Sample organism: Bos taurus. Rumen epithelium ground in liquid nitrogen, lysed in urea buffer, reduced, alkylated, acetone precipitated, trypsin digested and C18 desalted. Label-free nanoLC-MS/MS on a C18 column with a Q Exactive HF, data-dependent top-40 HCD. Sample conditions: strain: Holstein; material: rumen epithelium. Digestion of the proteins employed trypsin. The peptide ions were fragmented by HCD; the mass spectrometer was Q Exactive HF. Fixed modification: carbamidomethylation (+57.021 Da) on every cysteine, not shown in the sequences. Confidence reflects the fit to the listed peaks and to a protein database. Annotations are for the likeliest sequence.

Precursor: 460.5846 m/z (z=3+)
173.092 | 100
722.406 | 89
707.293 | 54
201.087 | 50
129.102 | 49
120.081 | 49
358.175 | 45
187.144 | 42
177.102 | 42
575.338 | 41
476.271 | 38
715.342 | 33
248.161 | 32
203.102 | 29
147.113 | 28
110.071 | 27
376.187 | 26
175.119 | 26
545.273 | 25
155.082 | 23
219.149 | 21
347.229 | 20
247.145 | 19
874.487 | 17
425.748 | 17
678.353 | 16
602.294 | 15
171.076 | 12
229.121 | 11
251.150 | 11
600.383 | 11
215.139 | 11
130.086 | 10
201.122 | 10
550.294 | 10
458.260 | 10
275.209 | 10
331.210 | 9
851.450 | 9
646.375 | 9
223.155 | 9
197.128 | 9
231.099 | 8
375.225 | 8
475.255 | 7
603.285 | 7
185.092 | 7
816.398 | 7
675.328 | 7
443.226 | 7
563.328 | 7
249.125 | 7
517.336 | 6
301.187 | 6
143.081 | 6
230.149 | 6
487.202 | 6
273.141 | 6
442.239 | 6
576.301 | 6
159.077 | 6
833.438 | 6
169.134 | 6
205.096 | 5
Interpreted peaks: 147.113: y1, 275.209: y2, 517.336: y4, 646.375: y5, 874.487: y7, 575.338: y9^2+, 231.099: b2, 129.102: y1-H2O, 130.086: y1-NH3, 603.285: b5-H2O, 203.102: a2, 120.081: imm. F
Plausible peptides: {"TEFKDIEEIKK": "99%"}
Chemical formula: C62H102N14O21
Explained intensity: 21%
Observed mass: 1378.732 Da